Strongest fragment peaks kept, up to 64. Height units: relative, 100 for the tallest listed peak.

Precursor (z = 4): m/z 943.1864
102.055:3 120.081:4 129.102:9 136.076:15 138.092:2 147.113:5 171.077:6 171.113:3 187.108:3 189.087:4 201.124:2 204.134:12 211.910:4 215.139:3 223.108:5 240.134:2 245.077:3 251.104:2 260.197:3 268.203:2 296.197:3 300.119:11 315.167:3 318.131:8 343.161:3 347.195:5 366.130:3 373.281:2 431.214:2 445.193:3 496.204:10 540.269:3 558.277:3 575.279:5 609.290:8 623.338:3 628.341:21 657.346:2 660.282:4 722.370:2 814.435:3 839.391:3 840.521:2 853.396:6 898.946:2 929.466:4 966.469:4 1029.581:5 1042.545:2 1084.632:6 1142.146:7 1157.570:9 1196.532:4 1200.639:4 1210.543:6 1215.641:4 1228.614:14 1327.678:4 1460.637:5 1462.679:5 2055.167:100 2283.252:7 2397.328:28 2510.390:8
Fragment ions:
y1 147.113
y2 204.134
y3 347.195
y5 623.338
y7 853.396
y8 966.469
y10 1210.543
y12 1460.637
y1-H2O 129.102
y2-NH3 187.108
b5-H2O 496.204
b6-H2O 609.290
b7-H2O 722.370
a1 102.055
immonium Y 136.076
Ranked matches:
- EPTADLLDEKPQQSDETELGISYDEIDDYLE(+14.02)GK - 0.40

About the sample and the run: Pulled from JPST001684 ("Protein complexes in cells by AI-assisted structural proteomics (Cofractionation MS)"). The sample was sourced from Bacillus subtilis subsp. subtilis str. 168. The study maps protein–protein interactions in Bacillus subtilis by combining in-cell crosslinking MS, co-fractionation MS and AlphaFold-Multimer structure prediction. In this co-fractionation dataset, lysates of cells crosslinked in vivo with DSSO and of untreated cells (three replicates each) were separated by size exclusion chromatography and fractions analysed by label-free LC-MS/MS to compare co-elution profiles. For digestion, trypsin was used. Recorded on Q Exactive.